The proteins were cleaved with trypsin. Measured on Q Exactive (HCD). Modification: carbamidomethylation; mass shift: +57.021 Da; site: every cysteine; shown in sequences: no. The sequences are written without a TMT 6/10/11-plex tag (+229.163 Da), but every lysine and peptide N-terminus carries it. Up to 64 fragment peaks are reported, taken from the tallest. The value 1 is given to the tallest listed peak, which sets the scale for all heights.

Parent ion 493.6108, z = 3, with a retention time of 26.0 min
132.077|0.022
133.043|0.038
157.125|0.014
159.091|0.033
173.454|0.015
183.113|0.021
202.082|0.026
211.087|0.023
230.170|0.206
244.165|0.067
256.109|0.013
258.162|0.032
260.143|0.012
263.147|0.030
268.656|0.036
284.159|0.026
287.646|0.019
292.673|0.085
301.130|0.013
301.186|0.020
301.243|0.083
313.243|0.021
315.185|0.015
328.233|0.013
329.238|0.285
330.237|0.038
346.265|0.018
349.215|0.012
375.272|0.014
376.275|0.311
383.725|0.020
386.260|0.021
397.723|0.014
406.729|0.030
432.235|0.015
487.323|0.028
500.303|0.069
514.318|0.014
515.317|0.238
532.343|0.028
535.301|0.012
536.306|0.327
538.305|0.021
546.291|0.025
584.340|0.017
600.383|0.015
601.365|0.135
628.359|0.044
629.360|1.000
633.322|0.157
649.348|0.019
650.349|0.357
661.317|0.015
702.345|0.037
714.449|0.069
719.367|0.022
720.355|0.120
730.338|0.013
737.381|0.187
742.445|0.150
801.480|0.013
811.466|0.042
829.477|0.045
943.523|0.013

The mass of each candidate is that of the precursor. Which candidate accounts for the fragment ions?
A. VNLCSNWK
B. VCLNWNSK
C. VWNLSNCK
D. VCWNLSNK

Option C. b and y ions that find a matching peak: 2 for A, 2 for B, 11 for C and 2 for D.

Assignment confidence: 0.99
Annotated peaks:
629.360	b3
650.349	y3
536.306	y2
376.275	y1
329.238	b1
515.317	b2
230.170	whole tag
737.381	y4
633.322	y3-17
742.445	b4
601.365	a3
720.355	y4-17
301.243	a1
714.449	a4
829.477	b5
811.466	b5-18
133.043	Imm-C(cam)
268.656	y2^2
159.091	Imm-W
487.323	a2
202.082	int SN
284.159	y5^3
719.367	y4-18
943.523	b6
301.130	int WN
801.480	a5
260.143	y2-17^2